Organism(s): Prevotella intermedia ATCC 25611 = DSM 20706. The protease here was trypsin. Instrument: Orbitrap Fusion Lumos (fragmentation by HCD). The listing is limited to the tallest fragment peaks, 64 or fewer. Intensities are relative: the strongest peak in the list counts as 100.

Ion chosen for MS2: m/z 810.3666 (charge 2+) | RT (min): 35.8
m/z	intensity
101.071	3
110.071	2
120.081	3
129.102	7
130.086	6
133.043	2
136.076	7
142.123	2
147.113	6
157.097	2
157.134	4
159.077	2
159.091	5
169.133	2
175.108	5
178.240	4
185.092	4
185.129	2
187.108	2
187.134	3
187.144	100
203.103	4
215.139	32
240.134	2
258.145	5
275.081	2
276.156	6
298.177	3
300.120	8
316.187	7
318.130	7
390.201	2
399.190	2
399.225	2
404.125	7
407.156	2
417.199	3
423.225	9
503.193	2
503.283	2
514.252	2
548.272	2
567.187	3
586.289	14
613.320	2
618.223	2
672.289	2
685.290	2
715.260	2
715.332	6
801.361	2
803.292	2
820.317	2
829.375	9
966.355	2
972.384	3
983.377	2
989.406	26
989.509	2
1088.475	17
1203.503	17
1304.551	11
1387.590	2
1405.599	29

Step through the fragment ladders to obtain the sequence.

The precursor ion at m/z 810.3666 carries charge 2+, so its neutral mass is 1618.719 Da.

y ladder as read from the C-terminus, with water plus a proton (19.018) as the base:
y1 147.113: +128.095 = K
y2 276.156: +129.043 = E
y3 423.225: +147.069 = F
y4 586.289: +163.064 = Y
y5 715.332: +129.043 = E
y6 829.375: +114.043 = N
y7 989.406: +160.031 = C(+57.02)
y8 1088.475: +99.069 = V
y9 1203.503: +115.028 = D
y10 1304.551: +101.048 = T
y11 1405.599: +101.048 = T
Subtracting the last y ion from MH+: 214.13 = tentatively L/I + T, order unknown

b series (read from the N-terminus; start 1.007, a proton):
b2 215.139: +214.132 = tentatively L/I + T, order unknown
b3 316.187: +101.048 = T

Reading, N- to C-terminus: (214.132 Da)TTDVC(cam)NEYFEK (unresolved stretches are given as masses).

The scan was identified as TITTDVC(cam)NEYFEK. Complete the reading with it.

214.132 = TI (calculated 214.132)
Calculated mass 1618.718 Da; observed 1618.719 Da.

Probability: 0.99
What each peak is:
120.081  immonium F
129.102  y1-H2O+
130.086  y1-NH3+
133.043  immonium C(cam)
136.076  immonium Y
147.113  y1+
175.108  int. TT-CO
185.092  int. TT-H2O
187.144  a2+
203.103  int. TT
215.139  b2+
258.145  y2-H2O+
275.081  int. C(cam)N
276.156  y2+
298.177  b3-H2O+
300.120  int. TTD-H2O
316.187  b3+
318.130  int. TTD
399.225  b4-H2O+
404.125  int. C(cam)NE
407.156  int. NEY
417.199  int. TTDV
423.225  y3+
503.193  int. VC(cam)NE
514.252  b5-H2O+
567.187  int. C(cam)NEY
586.289  y4+
613.320  b6-H2O+
715.332  y5+
801.361  parent-H2O++
829.375  y6+
972.384  y7-NH3+
989.406  y7+
1088.475  y8+
1203.503  y9+
1304.551  y10+
1387.590  y11-H2O+
1405.599  y11+